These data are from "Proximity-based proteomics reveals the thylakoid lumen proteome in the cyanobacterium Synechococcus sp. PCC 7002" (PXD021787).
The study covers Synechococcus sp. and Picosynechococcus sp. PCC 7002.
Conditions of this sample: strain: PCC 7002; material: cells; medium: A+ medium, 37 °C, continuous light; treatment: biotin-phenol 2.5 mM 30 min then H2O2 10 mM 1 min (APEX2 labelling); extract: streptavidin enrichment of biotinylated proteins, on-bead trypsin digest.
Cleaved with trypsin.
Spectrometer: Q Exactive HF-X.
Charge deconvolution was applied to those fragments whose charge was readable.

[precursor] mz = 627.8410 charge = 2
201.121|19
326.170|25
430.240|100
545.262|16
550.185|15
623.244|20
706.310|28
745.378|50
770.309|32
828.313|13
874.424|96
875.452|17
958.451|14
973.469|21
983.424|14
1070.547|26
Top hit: ALPVETVDPASR - 90%
Mods: none
Elemental formula: C54H91N15O19
Precursor error: +4.7 ppm
Matched intensity: 66%
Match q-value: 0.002
Precursor neutral mass: 1253.667 Da
Fragment assignments:
201.121|19 int. TV
326.170|25 int. PVE
430.240|100 y_4
545.262|16 y_5
550.185|15 unassigned
623.244|20 unassigned
706.310|28 unassigned
745.378|50 y_7
770.309|32 unassigned
828.313|13 unassigned
874.424|96 y_8
875.452|17 unassigned
958.451|14 unassigned
973.469|21 unassigned
983.424|14 unassigned
1070.547|26 y_10